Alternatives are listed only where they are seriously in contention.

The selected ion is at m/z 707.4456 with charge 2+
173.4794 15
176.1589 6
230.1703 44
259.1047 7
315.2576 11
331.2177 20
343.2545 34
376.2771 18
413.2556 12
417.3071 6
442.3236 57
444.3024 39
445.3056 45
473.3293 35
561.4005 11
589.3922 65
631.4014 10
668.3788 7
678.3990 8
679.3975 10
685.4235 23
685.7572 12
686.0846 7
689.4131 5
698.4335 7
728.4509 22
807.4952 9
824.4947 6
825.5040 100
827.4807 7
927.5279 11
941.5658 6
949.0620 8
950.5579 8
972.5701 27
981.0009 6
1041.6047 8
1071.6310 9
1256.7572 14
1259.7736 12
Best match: [TMT6plex]-LVFPPGTPK[TMT6plex]
Confidence in the match: confident, 99%
PTMs: a TMT 6/10/11-plex tag on the N-terminus and a TMT 6/10/11-plex tag on K9
Elemental formula: C63[13C]8H114N12[15N]2O15
Calculated monoisotopic mass: 1412.8797 Da
Precursor error: -2.2 ppm
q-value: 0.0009
Source protein: Protein kinase domain-containing protein (CHLRE_09g393650v5, A0A2K3DDD0)
Residues: 845-853
Organism: Chlamydomonas reinhardtii
Neutral mass: 1412.877 Da
Peak assignments:
  230.1703 intact tag
  315.2576 a_1
  343.2545 b_1
  376.2771 y_1
  413.2556 y_6 2+
  442.3236 b_2
  473.3293 y_2
  561.4005 a_3
  589.3922 b_3
  631.4014 y_4
  728.4509 y_5
  807.4952 y_6-H2O
  825.5040 y_6
  941.5658 b_7
  972.5701 y_7
  1071.6310 y_8

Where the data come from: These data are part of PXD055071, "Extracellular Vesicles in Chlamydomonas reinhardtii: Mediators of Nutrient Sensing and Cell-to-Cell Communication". Organism of origin: Chlamydomonas reinhardtii. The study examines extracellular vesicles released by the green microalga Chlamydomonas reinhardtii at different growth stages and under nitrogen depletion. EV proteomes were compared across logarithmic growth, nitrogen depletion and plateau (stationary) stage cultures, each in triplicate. Sample conditions: material: extracellular vesicles from culture medium. Protein digestion was performed with trypsin. The instrument was Orbitrap Fusion, and the fragmentation method was HCD.